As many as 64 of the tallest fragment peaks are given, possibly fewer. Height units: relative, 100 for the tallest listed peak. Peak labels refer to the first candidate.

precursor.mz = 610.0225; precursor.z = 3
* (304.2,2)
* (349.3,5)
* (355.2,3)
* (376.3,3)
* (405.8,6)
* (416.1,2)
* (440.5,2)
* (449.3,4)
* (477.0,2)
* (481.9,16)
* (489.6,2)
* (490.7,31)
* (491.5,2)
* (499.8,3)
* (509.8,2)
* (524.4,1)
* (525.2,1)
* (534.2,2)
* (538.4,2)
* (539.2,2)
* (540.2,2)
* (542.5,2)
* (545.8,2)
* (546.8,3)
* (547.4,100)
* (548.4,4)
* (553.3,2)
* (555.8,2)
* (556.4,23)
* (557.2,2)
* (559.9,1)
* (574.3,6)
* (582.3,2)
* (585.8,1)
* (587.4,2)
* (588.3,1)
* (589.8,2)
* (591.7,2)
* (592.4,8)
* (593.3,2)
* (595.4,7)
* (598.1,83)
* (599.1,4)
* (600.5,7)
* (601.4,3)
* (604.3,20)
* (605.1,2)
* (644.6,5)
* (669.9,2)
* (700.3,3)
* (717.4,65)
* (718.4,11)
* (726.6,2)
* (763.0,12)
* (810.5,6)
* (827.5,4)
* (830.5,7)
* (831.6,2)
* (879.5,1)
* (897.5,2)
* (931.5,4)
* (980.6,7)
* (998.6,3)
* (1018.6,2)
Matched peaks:
m/z 304.2: y2
m/z 449.3: b7^2
m/z 490.7: b8-H2O^2
m/z 499.8: b8^2
m/z 547.4: b9-H2O^2
m/z 556.4: b9^2
m/z 600.5: b4
m/z 601.4: b4 iso1
m/z 604.3: y4
m/z 605.1: y4 iso1
m/z 717.4: y5
m/z 718.4: y5 iso1
m/z 763.0: b12^2
m/z 810.5: b6
m/z 827.5: b13^2
m/z 830.5: y6
m/z 831.6: y6 iso1
m/z 931.5: y7
m/z 980.6: b8-H2O
m/z 998.6: b8
m/z 1018.6: y8
Candidate sequences:
1. [TMT6plex]-LVSAPLSTIINWER, 0.99
Formula: C81[13C]4H139N20[15N]O23; Calculated monoisotopic mass: 1827.0457 Da; Precursor error: -0.0 ppm; Backbone bonds with an ion: 8 of 13; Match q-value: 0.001; Residues whose order the peaks leave open: L1-A4, P5-L6, N11-W12

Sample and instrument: Sampled organism(s): Homo sapiens. The sample: fraction: 5. The protease here was trypsin. The peptide ions were fragmented by CID; the mass spectrometer was Orbitrap Fusion Lumos. Low-resolution MS/MS; allow 0.5 m/z on fragment masses.